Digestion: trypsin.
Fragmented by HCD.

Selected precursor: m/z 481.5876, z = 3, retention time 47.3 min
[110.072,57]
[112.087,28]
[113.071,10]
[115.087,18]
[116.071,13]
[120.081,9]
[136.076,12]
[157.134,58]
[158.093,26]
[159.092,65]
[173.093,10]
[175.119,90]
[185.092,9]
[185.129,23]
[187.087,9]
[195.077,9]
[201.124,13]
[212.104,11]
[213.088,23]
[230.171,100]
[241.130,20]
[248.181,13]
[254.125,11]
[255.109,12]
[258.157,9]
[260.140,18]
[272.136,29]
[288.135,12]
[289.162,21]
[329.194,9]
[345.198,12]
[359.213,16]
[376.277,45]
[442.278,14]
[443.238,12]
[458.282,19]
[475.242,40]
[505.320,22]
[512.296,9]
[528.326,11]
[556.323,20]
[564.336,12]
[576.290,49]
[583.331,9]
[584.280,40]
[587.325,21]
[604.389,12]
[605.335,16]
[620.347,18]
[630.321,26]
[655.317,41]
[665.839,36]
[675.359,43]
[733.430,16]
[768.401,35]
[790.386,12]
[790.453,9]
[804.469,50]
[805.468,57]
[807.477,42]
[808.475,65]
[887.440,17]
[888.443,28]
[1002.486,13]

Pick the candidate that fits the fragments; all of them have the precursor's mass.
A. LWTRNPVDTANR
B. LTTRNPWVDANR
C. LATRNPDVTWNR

C
Totals of matched b and y ions: 3 for A, 2 for B and 11 for C.

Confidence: confident, 99%
What each peak is: 112.09 -> imm R-17; 157.13 -> a2; 158.09 -> y1-17; 159.09 -> imm W; 175.12 -> y1; 185.13 -> b2; 272.14 -> y2-17; 289.16 -> y2; 329.19 -> internal ATR; 442.28 -> b4; 443.24 -> internal ATRN; 475.24 -> y3; 528.33 -> a5; 556.32 -> b5; 576.29 -> y4; 675.36 -> y5; 768.40 -> b7; 790.39 -> y6; 887.44 -> y7